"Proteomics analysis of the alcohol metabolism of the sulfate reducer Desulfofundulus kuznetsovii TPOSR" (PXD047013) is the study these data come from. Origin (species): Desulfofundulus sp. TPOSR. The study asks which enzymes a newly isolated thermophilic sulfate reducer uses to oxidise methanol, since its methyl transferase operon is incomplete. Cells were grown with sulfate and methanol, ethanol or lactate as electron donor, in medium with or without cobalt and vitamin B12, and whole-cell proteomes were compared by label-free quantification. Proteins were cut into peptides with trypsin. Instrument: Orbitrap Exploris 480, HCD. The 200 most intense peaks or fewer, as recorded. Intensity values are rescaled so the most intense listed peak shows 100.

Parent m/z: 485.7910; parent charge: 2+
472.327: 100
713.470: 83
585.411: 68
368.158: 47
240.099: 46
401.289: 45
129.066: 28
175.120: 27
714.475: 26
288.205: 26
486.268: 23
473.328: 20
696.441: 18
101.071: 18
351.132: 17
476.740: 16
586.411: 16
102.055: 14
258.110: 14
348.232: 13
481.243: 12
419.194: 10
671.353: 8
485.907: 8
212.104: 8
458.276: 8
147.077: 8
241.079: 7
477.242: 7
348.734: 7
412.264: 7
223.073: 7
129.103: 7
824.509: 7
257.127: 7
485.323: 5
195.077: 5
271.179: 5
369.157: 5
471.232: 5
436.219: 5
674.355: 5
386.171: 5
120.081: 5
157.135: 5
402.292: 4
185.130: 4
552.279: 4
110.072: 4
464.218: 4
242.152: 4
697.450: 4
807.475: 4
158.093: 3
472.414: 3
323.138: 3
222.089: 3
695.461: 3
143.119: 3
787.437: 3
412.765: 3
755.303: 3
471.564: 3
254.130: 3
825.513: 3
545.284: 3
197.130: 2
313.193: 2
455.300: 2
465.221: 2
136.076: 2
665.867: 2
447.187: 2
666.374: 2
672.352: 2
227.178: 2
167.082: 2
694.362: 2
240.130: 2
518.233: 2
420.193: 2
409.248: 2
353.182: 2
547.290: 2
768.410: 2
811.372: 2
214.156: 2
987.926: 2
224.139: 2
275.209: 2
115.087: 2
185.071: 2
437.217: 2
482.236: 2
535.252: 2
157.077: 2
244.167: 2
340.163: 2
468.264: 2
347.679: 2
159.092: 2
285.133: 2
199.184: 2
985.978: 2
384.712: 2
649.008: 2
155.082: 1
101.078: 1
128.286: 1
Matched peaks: 175.12 = y1 +R, 288.21 = y2 +L, 401.29 = y3 +L, 472.33 = y4 +A, 585.41 = y5 +L, 713.47 = y6 +Q, 258.11 = b2 +EQ, 386.17 = b3 +Q, 158.09 = y1-NH3, 271.18 = y2-NH3, 455.30 = y4-NH3, 696.44 = y6-NH3, 824.51 = y7-NH3, 240.10 = b2-H2O, 368.16 = b3-H2O, 481.24 = b4-H2O, 552.28 = b5-H2O, 102.06 = a1, 157.14 = int LA-CO, 185.13 = int LA, 199.18 = int LL-CO, 214.16 = int QL-CO, 227.18 = int LL, 242.15 = int QL, 257.13 = int QQ, 101.07 = imm. Q, 369.16 = b3-H2O 13C, 402.29 = y3 13C, 473.33 = y4 13C, 586.41 = y5 13C, 697.45 = y6-NH3 13C, 714.48 = y6 13C, 825.51 = y7-NH3 13C
Proposed peptide: EQQLALLR (prob. 99%)
Matched intensity: 65% | Observed mass: 969.567 Da | Order not fixed by the main ion series: E1-Q2